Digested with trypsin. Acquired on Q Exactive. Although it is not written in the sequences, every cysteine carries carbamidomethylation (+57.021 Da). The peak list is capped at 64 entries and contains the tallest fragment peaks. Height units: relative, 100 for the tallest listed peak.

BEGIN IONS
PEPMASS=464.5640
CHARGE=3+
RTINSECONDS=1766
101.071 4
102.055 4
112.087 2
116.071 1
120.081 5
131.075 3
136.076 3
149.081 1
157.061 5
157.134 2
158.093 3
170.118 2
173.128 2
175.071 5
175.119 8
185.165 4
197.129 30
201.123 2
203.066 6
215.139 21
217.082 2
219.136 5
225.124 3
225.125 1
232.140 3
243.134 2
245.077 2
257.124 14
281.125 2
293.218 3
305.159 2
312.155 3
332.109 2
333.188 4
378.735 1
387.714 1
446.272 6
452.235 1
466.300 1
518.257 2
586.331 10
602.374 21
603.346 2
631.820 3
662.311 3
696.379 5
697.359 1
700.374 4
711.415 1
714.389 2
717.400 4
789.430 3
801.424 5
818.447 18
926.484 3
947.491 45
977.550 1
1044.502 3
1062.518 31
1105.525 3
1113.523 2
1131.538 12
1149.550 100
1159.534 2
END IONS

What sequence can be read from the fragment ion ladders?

The precursor ion at m/z 464.5640 carries charge 3+, so its neutral mass is 1390.670 Da.

With water plus a proton (19.018) as the starting point, the y ladder from the C-terminus reads:
y1 175.119: +156.101 = R
y2 232.140: +57.021 = G
y3 333.188: +101.048 = T
y4 446.272: +113.084 = L/I
y5 602.374: +156.102 = R
y6 717.400: +115.026 = D
y7 818.447: +101.047 = T
y8 947.491: +129.044 = E
y9 1062.518: +115.027 = D
y10 1149.550: +87.032 = S
What remains between the final y ion and the whole peptide (MH+)? 242.13 = possibly E + L/I, or K + N (order not shown)

Combined: <242.13>SDETDRLTGR. These steps give only the mass of each gap. Mass does not tell L from I, so L stands for either.

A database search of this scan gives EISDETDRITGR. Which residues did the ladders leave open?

EI weighs 242.127, for the gap of 242.13.
The peptide's calculated mass is 1390.669 Da.

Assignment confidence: confident, 99%
Assigned peaks: 102.055 [a1] | 112.087 [imm. R-NH3] | 158.093 [y1-NH3] | 173.128 [int IS-CO] | 175.071 [int SD-CO] | 175.119 [y1] | 201.123 [int IS] | 203.066 [int SD] | 215.139 [a2] | 217.082 [int TD] | 225.124 [b2-H2O] | 232.140 [y2] | 243.134 [b2] | 245.077 [int DE] | 312.155 [b3-H2O] | 332.109 [int SDE] | 333.188 [y3] | 446.272 [y4] | 602.374 [y5] | 631.820 [y11²⁺] | 700.374 [y6-NH3] | 717.400 [y6] | 801.424 [y7-NH3] | 818.447 [y7] | 947.491 [y8] | 1044.502 [y9-H2O] | 1062.518 [y9] | 1131.538 [y10-H2O] | 1149.550 [y10]